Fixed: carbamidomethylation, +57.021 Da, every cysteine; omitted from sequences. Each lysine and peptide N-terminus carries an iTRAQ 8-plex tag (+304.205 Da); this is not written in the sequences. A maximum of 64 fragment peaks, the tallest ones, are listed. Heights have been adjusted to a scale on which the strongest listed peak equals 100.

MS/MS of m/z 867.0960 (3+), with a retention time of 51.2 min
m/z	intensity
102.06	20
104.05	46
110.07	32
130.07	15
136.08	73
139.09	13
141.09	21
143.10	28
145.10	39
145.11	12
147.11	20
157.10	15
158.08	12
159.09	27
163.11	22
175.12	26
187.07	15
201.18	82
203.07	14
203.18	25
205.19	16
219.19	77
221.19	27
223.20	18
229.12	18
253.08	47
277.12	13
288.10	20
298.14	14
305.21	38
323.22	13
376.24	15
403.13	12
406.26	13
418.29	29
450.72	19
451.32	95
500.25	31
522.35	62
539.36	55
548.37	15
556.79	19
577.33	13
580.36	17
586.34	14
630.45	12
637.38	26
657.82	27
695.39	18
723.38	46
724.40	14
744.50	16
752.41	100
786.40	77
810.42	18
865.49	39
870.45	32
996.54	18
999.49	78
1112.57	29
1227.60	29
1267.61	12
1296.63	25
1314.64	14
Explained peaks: 451.32 (y1), 522.35 (y2), 637.38 (y3), 752.41 (y4), 865.49 (y5), 996.54 (y6), 406.26 (b1), 723.38 (b4), 870.45 (b5), 999.49 (b6), 1112.57 (b7), 1227.60 (b8), 1314.64 (b9), 1267.61 (y9-H2O), 1296.63 (b9-H2O), 695.39 (a4), 102.06 (imm. E), 104.05 (imm. M)
Potential peptides:
#1 TTSEFELDSMSAMLN[+0.9840]DAK (99%)
Bond coverage: 13 of 17; Protein: Protein lava lamp (C7M84_006268, A0A423TFB8); Protein positions: 749-766; Organism: Penaeus vannamei; Observed mass: 2598.266 Da

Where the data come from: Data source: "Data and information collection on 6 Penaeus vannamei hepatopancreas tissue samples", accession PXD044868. The biological source of the sample is Penaeus vannamei. Digestion: trypsin. Measurements were performed with Q Exactive HF as the instrument.